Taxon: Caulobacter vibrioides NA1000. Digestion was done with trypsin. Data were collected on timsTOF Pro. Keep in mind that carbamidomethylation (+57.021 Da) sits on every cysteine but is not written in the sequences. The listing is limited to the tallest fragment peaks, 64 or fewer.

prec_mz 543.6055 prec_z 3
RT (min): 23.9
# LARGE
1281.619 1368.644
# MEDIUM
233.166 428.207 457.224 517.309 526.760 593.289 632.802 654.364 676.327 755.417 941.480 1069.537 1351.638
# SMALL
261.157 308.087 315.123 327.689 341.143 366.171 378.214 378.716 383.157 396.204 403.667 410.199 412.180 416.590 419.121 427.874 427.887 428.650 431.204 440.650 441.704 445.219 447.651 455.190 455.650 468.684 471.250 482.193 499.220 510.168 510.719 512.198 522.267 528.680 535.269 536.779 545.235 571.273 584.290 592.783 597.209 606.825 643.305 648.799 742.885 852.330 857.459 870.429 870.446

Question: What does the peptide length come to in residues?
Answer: It contains 14 residues.

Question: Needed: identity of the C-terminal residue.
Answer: The residue is arginine (R).

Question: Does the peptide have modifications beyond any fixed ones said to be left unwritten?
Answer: Negative.

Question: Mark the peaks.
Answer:
517.309,y4
654.364,y5 +H
327.689,y5^2+
755.417,y6 +T
378.214,y6^2+
870.446,y7 +D
941.480,y8 +A
471.250,y8^2+
1069.537,y9 +Q
535.269,y9^2+
592.783,y10^2+ +D
1281.619,y11 +P
1368.644,y12 +S
261.157,b2 +FL
526.760,y9-NH3^2+
632.802,y11-NH3^2+
1351.638,y12-NH3
676.327,y12-NH3^2+
233.166,a2
341.143,PDQ internal
412.180,PDQA internal

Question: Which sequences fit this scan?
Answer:
* FLSPDQADTHQITR (0.99)

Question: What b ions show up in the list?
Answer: b2.